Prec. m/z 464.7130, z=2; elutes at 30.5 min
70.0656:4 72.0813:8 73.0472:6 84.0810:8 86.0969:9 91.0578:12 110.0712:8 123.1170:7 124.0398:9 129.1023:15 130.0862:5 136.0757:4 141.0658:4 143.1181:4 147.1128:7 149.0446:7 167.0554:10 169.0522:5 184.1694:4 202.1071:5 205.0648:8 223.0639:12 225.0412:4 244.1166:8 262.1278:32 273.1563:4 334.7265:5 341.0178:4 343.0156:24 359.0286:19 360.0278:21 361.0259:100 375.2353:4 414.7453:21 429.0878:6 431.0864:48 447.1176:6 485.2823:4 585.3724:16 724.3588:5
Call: GM[Oxidation]AYDLSR (fairly confident)
PTMs: oxidation on M2
Chemical formula: C38H61N11O14S
Precursor mass error: -0.6 ppm
Share of listed intensity explained: 7%
Bond coverage: 2 of 7
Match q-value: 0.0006
Measured neutral mass: 927.411 Da
Order not fixed by the main ion series: G1-M2, A3-D5, L6-R8
Fragment matches: 86.0969: L/I immonium; 205.0648: b(2); 724.3588: y(6); 375.2353: y(3); 141.0658: b(2)-64; 136.0757: Y immonium

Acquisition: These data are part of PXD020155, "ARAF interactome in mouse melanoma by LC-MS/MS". The sample analysed here came from Mus musculus. Sample details: strain: NRAS-mutated mouse melanoma cells; material: cultured melanoma cells; medium: HAM F-12 with 10% fetal bovine serum; extract: anti-ARAF immunoprecipitation, on-bead tryptic digest. The proteins were cleaved with trypsin. Instrument = Q Exactive HF-X; fragmentation = HCD.